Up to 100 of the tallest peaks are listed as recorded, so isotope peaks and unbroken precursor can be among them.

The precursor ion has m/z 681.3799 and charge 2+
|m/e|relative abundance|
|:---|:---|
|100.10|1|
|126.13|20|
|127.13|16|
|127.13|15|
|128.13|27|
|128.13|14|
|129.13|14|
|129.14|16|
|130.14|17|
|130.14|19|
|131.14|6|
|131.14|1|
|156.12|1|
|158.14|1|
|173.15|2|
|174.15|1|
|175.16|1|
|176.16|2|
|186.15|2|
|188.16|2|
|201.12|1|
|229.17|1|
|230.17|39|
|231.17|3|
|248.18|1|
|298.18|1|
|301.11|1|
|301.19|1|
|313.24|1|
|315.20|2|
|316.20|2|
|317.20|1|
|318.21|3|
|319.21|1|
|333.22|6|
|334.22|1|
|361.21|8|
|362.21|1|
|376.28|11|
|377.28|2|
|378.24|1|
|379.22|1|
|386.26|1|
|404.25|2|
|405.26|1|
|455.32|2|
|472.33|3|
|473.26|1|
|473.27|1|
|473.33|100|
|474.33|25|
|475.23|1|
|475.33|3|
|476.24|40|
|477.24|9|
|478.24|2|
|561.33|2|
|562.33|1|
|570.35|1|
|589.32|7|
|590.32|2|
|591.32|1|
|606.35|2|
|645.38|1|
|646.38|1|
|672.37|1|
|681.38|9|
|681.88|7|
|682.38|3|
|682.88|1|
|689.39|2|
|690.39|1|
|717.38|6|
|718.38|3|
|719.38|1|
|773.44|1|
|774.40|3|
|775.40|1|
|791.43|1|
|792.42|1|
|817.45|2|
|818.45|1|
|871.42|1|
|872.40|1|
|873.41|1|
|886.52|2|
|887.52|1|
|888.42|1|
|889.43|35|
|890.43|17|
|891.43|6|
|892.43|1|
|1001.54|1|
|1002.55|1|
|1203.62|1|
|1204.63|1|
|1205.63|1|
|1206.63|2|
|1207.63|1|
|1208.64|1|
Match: [TMT6plex]-MDIQGDPK[TMT6plex]
Match confidence: 99%
Modifications: a TMT 6/10/11-plex tag on the N-terminus and a TMT 6/10/11-plex tag on K8 | Chemical formula: C53[13C]8H102N12[15N]2O18S | Mass error: +1.9 ppm | Share of listed intensity explained: 91% | Source protein: Myosin-binding protein H (Mybph, P70402) | Location: 426-433 | Protein's organism: Mus musculus
What each peak is: 126.13 reporter; 127.13 reporter; 127.13 reporter; 128.13 reporter; 128.13 reporter; 129.13 reporter; 129.14 reporter; 130.14 reporter; 130.14 reporter; 131.14 reporter; 131.14 reporter; 230.17 whole tag; 231.17 whole tag iso1; 301.11 internal QGD; 333.22 a1; 334.22 a1 iso1; 361.21 b1; 362.21 b1 iso1; 376.28 y1; 377.28 y1 iso1; 455.32 y2-18; 473.33 y2; 474.33 y2 iso1; 475.33 y2 iso2; 476.24 b2; 477.24 b2 iso1; 561.33 a3; 562.33 a3 iso1; 570.35 y3-18; 589.32 b3; 590.32 b3 iso1; 591.32 b3 iso2; 645.38 y4; 646.38 y4 iso1; 672.37 prec-18(2+); 681.38 prec(2+); 681.88 prec(2+) iso1; 682.38 prec(2+) iso2; 682.88 prec(2+) iso3; 689.39 a4; 690.39 a4 iso1; 717.38 b4; 718.38 b4 iso1; 719.38 b4 iso2; 773.44 y5; 774.40 b5; 775.40 b5 iso1; 871.42 b6-18; 872.40 b6-17; 873.41 b6-17 iso1; 886.52 y6; 887.52 y6 iso1; 889.43 b6; 890.43 b6 iso1; 891.43 b6 iso2; 892.43 b6 iso3; 1001.54 y7; 1002.55 y7 iso1

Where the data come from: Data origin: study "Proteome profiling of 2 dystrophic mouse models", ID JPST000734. Organism(s): Mus musculus. The protease here was trypsin. Setup: Q Exactive, HCD.